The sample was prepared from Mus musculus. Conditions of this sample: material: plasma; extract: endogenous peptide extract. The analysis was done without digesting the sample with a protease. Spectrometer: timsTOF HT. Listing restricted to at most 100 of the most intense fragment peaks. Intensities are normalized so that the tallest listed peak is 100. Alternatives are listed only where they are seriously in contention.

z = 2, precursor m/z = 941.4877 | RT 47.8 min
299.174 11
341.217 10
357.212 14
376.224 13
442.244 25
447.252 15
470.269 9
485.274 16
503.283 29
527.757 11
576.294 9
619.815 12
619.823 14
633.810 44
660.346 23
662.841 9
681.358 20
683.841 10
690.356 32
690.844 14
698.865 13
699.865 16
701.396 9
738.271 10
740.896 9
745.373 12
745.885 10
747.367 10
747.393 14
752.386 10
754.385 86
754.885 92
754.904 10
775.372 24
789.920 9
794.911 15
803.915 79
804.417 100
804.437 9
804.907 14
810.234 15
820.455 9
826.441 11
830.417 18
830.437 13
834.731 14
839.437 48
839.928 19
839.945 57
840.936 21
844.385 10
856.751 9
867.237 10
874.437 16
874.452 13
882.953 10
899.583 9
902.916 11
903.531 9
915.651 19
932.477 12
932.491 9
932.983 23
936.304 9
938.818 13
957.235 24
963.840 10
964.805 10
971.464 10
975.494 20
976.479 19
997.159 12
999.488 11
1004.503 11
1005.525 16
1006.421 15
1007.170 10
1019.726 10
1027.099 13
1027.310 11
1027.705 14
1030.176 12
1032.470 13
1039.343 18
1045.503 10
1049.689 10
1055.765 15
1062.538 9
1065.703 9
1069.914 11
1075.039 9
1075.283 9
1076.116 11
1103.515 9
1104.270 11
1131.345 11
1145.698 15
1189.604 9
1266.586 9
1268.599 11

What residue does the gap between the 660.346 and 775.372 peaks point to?
For a gap of 115.026, the match is aspartate (D), with residue mass 115.027.

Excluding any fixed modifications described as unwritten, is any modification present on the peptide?
Modifications to report: none.

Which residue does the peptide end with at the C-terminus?
Valine (V)

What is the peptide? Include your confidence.
SPTRFADSLSGFLQVASV
Probability: 99%

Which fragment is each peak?
int QVA = 299.174, int LQV = 341.217, y4-H2O = 357.212, b4 = 442.244, y5-H2O = 485.274, y5 = 503.283, b12++ = 633.810, b6 = 660.346, b13-H2O++ = 681.358, b13++ = 690.356, b14-H2O++ = 745.373, b14++ = 754.385, b14++ 13C = 754.885, b7 = 775.372, y15-H2O++ = 789.920, b15-H2O++ = 794.911, b15++ = 803.915, b15++ 13C = 804.417, y8 = 820.455, b16-H2O++ = 830.437, b16++ = 839.437, b16++ 13C = 839.945, y16-NH3++ = 840.936, b8-H2O = 844.385, b17-NH3++ = 874.437, b17++ = 882.953, parent-H2O++ = 932.477, parent-NH3++ = 932.983, b9 = 975.494, b10-NH3 = 1045.503, b10 = 1062.538

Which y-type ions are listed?
y5 and y8.